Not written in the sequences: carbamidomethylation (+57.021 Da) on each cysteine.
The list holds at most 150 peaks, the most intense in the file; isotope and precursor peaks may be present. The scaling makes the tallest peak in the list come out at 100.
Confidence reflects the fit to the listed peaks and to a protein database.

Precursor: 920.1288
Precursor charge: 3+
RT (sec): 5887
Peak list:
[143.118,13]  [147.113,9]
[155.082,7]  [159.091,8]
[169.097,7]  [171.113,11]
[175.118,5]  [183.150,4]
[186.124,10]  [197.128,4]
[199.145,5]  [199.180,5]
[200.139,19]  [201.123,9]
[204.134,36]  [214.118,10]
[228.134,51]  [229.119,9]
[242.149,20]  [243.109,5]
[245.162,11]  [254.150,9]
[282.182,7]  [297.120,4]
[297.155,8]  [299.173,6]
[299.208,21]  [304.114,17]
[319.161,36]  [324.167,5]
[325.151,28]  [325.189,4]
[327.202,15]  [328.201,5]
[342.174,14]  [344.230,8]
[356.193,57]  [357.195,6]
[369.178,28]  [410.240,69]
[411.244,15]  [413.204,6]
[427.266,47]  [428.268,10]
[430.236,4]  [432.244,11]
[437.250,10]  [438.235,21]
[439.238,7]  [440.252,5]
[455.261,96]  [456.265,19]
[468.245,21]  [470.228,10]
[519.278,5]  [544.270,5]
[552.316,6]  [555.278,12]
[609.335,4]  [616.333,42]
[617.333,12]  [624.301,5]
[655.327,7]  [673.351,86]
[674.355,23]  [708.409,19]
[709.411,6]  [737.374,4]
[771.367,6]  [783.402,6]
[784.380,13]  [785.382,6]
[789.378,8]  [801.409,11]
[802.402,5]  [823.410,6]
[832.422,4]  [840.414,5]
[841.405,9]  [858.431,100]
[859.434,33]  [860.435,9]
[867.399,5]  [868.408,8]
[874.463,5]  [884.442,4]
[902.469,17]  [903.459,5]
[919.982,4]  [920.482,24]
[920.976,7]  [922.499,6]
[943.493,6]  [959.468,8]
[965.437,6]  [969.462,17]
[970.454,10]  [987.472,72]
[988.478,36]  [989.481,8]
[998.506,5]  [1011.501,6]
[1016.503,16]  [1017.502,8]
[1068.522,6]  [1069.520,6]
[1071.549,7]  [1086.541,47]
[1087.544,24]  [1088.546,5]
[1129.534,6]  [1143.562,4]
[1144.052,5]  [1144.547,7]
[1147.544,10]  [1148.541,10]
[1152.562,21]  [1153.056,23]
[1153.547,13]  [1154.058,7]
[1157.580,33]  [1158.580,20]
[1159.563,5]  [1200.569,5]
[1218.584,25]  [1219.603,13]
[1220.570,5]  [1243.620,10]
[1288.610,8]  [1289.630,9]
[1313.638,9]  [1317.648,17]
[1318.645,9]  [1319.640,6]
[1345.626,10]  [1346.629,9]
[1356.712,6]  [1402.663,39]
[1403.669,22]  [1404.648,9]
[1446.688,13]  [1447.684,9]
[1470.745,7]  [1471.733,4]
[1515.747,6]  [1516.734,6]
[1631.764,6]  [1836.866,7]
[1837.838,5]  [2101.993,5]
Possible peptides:
1. GGIQVPGVDVSSFLGGMAVEGQGPSLDGK, 0.99
Modifications: none; Precursor error: +0.1 ppm; Matched intensity: 68%; Bonds covered: 22 of 28; Protein match: AHNAK nucleoprotein (AHNAK, A0A3Q1NE82); Residues: 273-301; Organism: Bos taurus; Precursor neutral mass: 2757.365 Da
Peak annotations: 858.43 (y9); 455.26 (b5); 673.35 (y7); 987.47 (y10); 356.19 (b4); 228.13 (b3); 427.27 (a5); 1086.54 (y11); 616.33 (y6); 1402.66 (y15); 988.48 (y10 13C); 319.16 (y3); 204.13 (y2); 1157.58 (y12); 859.43 (y9 13C); 369.18 (int. PGVD); 1087.54 (y11 13C); 1153.06 (y24^2 13C); 674.36 (y7 13C); 1403.67 (y15 13C); 438.24 (b5-NH3); 468.25 (int. PGVDV); 1152.56 (y24^2); 242.15 (int. IQ); 1158.58 (y12 13C); 708.41 (b8); 200.14 (a3); 456.27 (b5 13C); 969.46 (y10-H2O); 143.12 (int. GI-CO); 784.38 (y8-NH3); 555.28 (int. PGVDVS); 617.33 (y6 13C); 801.41 (y8); 432.24 (y4); 171.11 (int. GI); 428.27 (a5 13C); 1243.62 (b13); 186.12 (y2-H2O); 470.23 (int. PSLDG); 437.25 (b5-H2O); 841.41 (y9-NH3); 147.11 (y1); 229.12 (int. VE); 201.12 (int. SL); 254.15 (int. VPG); 860.44 (y9 13C2); 959.47 (y20-H2O^2); 989.48 (y10 13C2); 1288.61 (y13); 439.24 (b5-NH3 13C); 1836.87 (y19); 1470.75 (b16); 155.08 (int. PG); 709.41 (b8 13C); 552.32 (b6); 922.50 (b10); 1515.75 (y16); 785.38 (y8-NH3 13C); 357.20 (b4 13C); 1068.52 (y11-H2O); 413.20 (int. PSLD); 783.40 (y8-H2O); 1356.71 (b14); 1069.52 (y11-H2O 13C); 299.17 (int. GIQ); 1088.55 (y11 13C2); 519.28 (y5); 328.20 (a4); 243.11 (int. GQG); 840.41 (y9-H2O); 609.34 (b7); 197.13 (int. VP); 325.19 (int. QVP); 1143.56 (y24-H2O^2)

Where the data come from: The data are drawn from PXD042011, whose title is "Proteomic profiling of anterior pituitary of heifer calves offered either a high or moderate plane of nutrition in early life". The origin of the sample is Bos taurus. Sample conditions: material: anterior pituitary; time: 21 weeks of age. Proteins were cut into peptides with trypsin. Run on Q Exactive HF, fragmented with HCD.